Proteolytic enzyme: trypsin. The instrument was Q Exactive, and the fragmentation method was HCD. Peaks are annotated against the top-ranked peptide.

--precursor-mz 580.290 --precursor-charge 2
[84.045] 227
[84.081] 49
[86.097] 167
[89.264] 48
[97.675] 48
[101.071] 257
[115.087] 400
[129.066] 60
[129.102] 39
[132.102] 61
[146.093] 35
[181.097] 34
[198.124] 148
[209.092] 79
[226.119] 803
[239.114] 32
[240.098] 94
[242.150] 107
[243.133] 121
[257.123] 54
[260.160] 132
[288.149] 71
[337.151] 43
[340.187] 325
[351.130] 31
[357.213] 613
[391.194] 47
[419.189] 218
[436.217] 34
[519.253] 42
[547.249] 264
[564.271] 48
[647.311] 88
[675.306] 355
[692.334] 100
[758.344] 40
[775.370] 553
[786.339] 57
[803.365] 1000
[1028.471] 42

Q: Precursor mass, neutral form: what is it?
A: Evaluating 2 × (m/z − 1.00728) gives 1158.565 Da.

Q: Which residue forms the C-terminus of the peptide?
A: Leucine or isoleucine [L/I].

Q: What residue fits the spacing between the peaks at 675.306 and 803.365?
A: The distance between the peaks is 128.059, which fits the residue mass of glutamine (Q), 128.059.

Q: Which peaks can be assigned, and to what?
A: 132.102 y(1) +L | 260.160 y(2) +Q | 357.213 y(3) +P | 288.149 b(2) +RM | 419.189 b(3) +M | 547.249 b(4) +Q | 675.306 b(5) +Q | 803.365 b(6) +Q | 1028.471 b(8) +PQ | 242.150 y(2)-H2O | 243.133 y(2)-NH3 | 340.187 y(3)-NH3 | 786.339 b(6)-NH3 | 391.194 a(3) | 519.253 a(4) | 647.311 a(5) | 775.370 a(6) | 198.124 int QP-CO | 226.119 int QP | 257.123 int QQ | 84.045 imm(Q-NH3) | 86.097 imm(L/I) | 101.071 imm(Q)

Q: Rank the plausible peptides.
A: RMMQQQPQL
Est. probability: 99%
Next best: none close

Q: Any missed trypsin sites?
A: 1 skipped, after R1.

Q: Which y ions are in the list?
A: y1, y2 and y3.

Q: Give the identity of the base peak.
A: The ion b(6) accounts for m/z 803.365: the first 6 residues (RMMQQQ), charge 1+.

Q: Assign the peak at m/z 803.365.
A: Identity of m/z 803.365: b(6) - the first 6 residues (RMMQQQ), charge 1+.